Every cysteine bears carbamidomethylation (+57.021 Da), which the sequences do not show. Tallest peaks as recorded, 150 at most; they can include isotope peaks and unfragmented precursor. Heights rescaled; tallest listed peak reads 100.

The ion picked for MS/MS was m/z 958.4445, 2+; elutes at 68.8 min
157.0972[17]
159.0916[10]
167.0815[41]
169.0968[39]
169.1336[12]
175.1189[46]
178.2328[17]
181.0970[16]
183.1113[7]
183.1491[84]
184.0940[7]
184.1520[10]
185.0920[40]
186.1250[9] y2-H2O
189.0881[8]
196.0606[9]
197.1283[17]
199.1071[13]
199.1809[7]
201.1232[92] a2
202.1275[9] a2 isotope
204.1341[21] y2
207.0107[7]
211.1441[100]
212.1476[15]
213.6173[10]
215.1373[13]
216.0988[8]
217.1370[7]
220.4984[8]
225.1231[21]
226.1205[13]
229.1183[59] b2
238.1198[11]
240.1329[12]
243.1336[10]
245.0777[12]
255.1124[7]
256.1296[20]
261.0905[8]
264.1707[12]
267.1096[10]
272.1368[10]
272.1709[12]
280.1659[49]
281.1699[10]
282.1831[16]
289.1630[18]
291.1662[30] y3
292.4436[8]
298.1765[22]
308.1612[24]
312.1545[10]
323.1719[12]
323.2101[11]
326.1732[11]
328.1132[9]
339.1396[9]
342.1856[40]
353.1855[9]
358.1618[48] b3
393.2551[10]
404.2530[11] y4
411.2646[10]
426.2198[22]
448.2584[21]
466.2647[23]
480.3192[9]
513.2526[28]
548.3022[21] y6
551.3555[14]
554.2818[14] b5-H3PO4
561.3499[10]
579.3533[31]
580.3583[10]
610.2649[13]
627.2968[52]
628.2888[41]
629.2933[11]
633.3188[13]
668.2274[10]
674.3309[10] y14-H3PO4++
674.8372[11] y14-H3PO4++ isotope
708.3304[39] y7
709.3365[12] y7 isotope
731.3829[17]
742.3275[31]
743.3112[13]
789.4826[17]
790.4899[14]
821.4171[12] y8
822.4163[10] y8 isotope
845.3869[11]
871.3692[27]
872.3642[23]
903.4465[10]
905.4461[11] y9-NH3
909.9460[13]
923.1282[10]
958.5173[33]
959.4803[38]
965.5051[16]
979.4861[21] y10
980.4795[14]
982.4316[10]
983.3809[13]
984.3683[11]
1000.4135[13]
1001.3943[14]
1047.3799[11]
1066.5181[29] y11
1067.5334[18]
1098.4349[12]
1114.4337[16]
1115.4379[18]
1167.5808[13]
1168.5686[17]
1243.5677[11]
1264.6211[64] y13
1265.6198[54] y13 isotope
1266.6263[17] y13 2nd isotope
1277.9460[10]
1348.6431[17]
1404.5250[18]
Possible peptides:
* DLELT(+79.97)PTSGTLCGSLSGK, 99%
PTMs: phosphorylation on T5 | Explained intensity: 25% | Cleavages seen: 11 of 17 | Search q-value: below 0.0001 | Protein's organism: Mus musculus | Precursor neutral mass: 1914.874 Da

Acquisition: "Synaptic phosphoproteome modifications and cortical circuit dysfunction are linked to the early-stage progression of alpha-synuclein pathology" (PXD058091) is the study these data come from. Species: Mus musculus. The sample: strain: C57; material: sensorimotor cortex homogenate; treatment: monomeric alpha-synuclein (control); time: 3 months post-injection; extract: phosphopeptide enrichment (PolyMAC). The proteins were cleaved with trypsin. Measured on Orbitrap Fusion Lumos (HCD).